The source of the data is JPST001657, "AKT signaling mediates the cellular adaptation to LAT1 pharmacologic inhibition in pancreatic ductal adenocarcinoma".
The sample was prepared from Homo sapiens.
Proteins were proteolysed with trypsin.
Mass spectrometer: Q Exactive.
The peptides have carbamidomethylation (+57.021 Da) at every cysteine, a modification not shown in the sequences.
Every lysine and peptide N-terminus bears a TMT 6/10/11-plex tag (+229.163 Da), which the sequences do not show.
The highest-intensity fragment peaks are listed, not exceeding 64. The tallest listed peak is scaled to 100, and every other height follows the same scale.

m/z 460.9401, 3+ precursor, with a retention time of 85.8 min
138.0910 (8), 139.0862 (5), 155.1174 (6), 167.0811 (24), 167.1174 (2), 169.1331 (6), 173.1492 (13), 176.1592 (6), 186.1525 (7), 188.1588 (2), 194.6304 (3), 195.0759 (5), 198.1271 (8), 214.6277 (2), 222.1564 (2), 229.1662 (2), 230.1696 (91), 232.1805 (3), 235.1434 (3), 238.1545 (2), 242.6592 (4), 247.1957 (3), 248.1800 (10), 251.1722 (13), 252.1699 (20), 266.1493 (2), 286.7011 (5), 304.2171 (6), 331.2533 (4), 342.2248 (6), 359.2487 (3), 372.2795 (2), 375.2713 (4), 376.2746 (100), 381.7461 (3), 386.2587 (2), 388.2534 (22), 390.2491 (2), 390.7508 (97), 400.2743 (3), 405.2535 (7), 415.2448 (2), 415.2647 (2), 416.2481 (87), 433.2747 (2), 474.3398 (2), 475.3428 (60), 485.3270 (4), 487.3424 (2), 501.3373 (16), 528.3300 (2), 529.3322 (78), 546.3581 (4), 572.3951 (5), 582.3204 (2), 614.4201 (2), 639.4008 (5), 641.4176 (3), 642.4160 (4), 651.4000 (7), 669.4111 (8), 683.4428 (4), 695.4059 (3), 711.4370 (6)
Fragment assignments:
y1: 376.2746
y2: 475.3428
y3: 572.3951
y3²⁺: 286.7011
b1: 416.2481
b2: 529.3322
b3: 642.4160
y1-NH3: 359.2487
y4-H3PO4: 641.4176
b4-H3PO4: 711.4370
a1: 388.2534
a2: 501.3373
a3: 614.4201
tag ion: 230.1696
Peptide matches:
- WLIS(ph)PVK (confidence 99%)
Monoisotopic mass: 1379.7984 Da
Explained intensity: 58%
Backbone bonds with an ion: 6 of 6
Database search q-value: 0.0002
Observed mass: 1379.798 Da
Order taken from the database: none